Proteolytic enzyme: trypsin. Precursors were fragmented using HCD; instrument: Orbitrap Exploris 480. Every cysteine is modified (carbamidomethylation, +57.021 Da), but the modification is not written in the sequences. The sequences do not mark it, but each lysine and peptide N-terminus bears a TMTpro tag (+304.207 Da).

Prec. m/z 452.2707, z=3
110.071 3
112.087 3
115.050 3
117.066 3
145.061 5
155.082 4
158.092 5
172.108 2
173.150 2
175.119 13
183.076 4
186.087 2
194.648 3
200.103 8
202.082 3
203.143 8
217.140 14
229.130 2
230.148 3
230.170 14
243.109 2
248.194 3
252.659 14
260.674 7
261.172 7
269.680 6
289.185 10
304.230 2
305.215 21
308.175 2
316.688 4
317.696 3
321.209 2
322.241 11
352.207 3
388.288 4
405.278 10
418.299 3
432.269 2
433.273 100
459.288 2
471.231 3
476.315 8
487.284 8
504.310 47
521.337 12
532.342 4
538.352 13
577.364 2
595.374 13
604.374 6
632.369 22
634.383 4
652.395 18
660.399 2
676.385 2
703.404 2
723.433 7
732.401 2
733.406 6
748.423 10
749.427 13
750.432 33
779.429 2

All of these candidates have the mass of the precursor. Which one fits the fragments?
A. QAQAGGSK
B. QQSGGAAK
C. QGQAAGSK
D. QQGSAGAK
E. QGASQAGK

(A)

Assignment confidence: 99%
Peak annotations:
* 433.273 = b1
* 504.310 = b2
* 632.369 = b3
* 305.215 = cleaved tag
* 652.395 = y4
* 538.352 = y2
* 595.374 = y3
* 405.278 = a1
* 289.185 = y3-H2O++
* 200.103 = internal AQ
* 487.284 = b2-NH3
* 476.315 = a2
* 723.433 = y5
* 260.674 = y2-H2O++
* 604.374 = a3
* 269.680 = y2++
* 145.061 = internal GS
* 634.383 = y4-H2O
* 317.696 = y4-H2O++
* 115.050 = internal GG
* 117.066 = internal GS-CO
* 202.082 = internal GGS
* 186.087 = internal AGG
* 172.108 = internal AQ-CO
* 703.404 = b4
* 577.364 = y3-H2O